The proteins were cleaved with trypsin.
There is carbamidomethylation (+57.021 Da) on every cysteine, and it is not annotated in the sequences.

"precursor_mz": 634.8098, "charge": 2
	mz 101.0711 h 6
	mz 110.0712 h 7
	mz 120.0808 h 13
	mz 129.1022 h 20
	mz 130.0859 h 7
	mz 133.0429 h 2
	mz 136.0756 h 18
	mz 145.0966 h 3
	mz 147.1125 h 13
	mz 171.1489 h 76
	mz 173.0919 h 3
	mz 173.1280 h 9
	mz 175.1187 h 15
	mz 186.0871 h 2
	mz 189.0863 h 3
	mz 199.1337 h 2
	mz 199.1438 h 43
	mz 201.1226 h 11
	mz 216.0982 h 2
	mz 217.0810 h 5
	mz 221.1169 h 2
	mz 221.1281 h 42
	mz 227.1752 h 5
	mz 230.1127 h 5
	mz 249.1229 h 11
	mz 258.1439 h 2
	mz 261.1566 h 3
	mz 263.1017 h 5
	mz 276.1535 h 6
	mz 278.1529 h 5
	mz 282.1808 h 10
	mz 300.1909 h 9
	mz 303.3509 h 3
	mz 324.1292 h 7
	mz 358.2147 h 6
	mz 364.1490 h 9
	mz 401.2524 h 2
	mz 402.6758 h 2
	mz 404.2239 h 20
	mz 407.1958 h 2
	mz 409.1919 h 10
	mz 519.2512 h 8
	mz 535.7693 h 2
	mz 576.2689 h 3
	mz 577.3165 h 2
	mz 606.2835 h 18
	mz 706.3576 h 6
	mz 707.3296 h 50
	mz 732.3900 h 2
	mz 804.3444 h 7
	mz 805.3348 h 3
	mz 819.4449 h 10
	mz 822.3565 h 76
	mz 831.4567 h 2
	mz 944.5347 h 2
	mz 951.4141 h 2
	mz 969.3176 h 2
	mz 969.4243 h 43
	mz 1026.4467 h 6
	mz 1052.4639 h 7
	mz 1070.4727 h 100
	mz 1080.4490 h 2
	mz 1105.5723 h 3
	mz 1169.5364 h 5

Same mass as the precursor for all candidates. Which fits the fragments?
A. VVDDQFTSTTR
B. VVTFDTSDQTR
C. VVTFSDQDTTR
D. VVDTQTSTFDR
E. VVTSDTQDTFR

The answer is B, VVTFDTSDQTR. Matched b and y ions stand at 4 for A, 11 for B, 7 for C, 4 for D and 6 for E.

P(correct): 99%
Matched peaks: {"101.0711": "imm Q", "120.0808": "imm F", "171.1489": "a2", "173.1280": "int(VT-CO)", "175.1187": "y1", "189.0863": "int(TS)", "199.1438": "b2", "201.1226": "int(VT)", "217.0810": "int(DT)", "221.1281": "int(TF-CO)", "230.1127": "int(QT)", "249.1229": "int(TF)", "263.1017": "int(FD)", "282.1808": "b3-H2O", "300.1909": "b3", "364.1490": "int(TFD)", "402.6758": "y7-H2O(2+)", "404.2239": "y3", "519.2512": "y4", "576.2689": "y10-H2O(2+)", "606.2835": "y5", "707.3296": "y6", "804.3444": "y7-H2O", "805.3348": "y7-NH3", "822.3565": "y7", "951.4141": "y8-H2O", "969.4243": "y8", "1052.4639": "y9-H2O", "1070.4727": "y9", "1169.5364": "y10"}